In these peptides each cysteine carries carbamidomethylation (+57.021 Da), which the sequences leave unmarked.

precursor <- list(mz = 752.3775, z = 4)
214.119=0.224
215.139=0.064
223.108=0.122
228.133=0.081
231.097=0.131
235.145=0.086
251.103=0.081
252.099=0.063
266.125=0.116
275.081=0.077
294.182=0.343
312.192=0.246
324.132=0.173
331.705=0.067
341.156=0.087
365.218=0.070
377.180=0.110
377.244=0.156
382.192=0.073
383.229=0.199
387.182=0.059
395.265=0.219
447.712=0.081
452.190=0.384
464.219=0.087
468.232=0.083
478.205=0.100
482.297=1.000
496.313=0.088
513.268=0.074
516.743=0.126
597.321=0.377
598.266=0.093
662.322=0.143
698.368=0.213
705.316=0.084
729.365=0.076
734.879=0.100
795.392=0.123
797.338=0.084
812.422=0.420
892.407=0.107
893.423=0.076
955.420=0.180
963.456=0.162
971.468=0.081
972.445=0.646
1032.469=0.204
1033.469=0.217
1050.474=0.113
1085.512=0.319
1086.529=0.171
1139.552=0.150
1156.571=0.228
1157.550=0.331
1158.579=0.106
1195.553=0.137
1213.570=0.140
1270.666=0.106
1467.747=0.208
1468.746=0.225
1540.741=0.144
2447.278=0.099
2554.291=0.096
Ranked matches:
#1 ADHQPLTEASYVNLPTIALCNTDSPLR(+10)	99%
Modified residues: a heavy SILAC label on R27; Chemical formula: C123[13C]6H206N32[15N]4O44S; Calculated monoisotopic mass: 3005.4792 Da; Explained intensity: 78%; Backbone bonds with an ion: 17 of 26; Measured neutral mass: 3005.481 Da; Order not fixed by the main ion series: A1-H3, P5-L6, V12-L14, P15-I17, P25-R27
Assignments: y3 (395.265); y4 (482.297); y5 (597.321); y6 (698.368); y7 (812.422); y8 (972.445); y9 (1085.512); y10 (1156.571); y13 (1467.747); b3 (324.132); b4 (452.190); b6 (662.322); b7 2+ (382.192); b8 (892.407); b9 (963.456); b10 (1050.474); b11 (1213.570); y7-NH3 (795.392); y8-NH3 (955.420); y8-NH3 2+ (478.205); y10-NH3 (1139.552); b10-H2O (1032.469); b10-NH3 (1033.469); b10-H2O 2+ (516.743); b11-H2O (1195.553); b11-H2O 2+ (598.266); b13-NH3 2+ (705.316); int(VN) (214.119); int(LT) (215.139); int(SY-CO) (223.108); int(NL) (228.133); int(TE) (231.097); int(SY) (251.103); int(HQ) (266.125); int(CN) (275.081); int(PLT-H2O) (294.182); int(PLT) (312.192); int(YVN) (377.180); int(PTIA) (383.229); int(PTIAL) (496.313); y13 13C (1468.746)

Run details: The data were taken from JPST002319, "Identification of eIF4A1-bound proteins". Source species: Homo sapiens. Experimental condition: strain: HEK293; material: cells; extract: streptavidin pulldown; silac mix: light naive cells vs heavy SBP-tagged eIF4A1-expressing cells. The enzyme used for digestion was trypsin. Spectra from Q Exactive.